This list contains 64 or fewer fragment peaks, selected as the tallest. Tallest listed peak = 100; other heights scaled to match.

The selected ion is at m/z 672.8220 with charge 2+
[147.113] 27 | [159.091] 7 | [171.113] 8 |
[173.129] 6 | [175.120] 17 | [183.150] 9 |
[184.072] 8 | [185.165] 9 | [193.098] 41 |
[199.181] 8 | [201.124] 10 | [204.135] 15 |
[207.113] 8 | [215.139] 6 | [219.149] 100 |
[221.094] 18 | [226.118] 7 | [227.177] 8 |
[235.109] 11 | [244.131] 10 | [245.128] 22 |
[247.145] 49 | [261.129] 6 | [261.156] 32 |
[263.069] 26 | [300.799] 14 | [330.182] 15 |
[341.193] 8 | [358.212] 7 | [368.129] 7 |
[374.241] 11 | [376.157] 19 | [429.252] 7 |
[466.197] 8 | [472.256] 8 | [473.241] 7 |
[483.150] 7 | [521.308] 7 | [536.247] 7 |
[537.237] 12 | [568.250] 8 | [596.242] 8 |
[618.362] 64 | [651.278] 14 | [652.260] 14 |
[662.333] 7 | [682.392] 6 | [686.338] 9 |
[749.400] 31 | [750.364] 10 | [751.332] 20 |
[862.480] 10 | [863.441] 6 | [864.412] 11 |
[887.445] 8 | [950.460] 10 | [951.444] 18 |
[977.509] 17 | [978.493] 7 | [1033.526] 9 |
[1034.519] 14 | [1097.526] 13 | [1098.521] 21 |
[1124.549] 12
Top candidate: GYM(ox)DLMPFINK (99%)
Modified residues: oxidation on M3
Theoretical neutral mass: 1343.6254 Da
Backbone bonds with an ion: 9 of 10
Organism: Rattus norvegicus
Order taken from the database: G1-Y2
Marked peaks:
618.362 → y5
193.098 → a2
261.156 → y2
749.400 → y6
147.113 → y1
376.157 → int M(ox)DL
221.094 → b2
977.509 → y8
1124.549 → y9
374.241 → y3
244.131 → y2-NH3
862.480 → y7
596.242 → b5
472.256 → int PFIN
521.308 → y4
483.150 → b4
368.129 → b3
358.212 → int PFI

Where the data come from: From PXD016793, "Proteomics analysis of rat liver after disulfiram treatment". The sample derives from Rattus norvegicus. Experimental condition: strain: Sprague-Dawley; material: liver; treatment: disulfiram; dose: 100 mg/kg body weight; medium: standard diet; time: 12 weeks. Digestion: trypsin. Precursors were fragmented using HCD; instrument: Q Exactive.